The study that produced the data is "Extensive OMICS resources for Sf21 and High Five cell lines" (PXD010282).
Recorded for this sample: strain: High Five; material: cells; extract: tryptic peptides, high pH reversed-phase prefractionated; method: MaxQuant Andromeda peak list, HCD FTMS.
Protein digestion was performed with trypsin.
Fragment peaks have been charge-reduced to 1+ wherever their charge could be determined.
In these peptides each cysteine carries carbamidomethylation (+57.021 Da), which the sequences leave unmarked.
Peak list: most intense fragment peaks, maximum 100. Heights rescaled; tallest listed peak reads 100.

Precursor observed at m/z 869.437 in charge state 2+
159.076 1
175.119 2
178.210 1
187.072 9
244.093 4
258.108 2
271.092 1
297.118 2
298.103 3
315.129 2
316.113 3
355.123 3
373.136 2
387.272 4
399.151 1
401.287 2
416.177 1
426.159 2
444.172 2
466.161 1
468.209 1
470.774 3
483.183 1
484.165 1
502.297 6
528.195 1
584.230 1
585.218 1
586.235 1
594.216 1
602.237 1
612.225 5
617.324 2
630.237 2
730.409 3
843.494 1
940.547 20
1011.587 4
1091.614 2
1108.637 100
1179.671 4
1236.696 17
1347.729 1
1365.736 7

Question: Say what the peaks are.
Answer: 175.119: y1; 387.272: y3; 502.297: y4; 617.324: y5; 730.409: y6; 843.494: y7; 940.547: y8; 470.774: y8²⁺; 1011.587: y9; 1108.637: y10; 1179.671: y11; 1236.696: y12; 1365.736: y13; 187.072: b2; 244.093: b3; 373.136: b4; 630.237: b7; 1091.614: y10-NH3; 1347.729: y13-H2O; 355.123: b4-H2O; 484.165: b5-H2O; 612.225: b7-H2O; 159.076: a2; 258.108: int EGA; 298.103: int EGE-H2O; 316.113: int EGE

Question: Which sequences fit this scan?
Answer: GEGEEGAPAPLLDDVIR (99%)

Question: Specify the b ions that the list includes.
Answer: b2, b3, b4 and b7.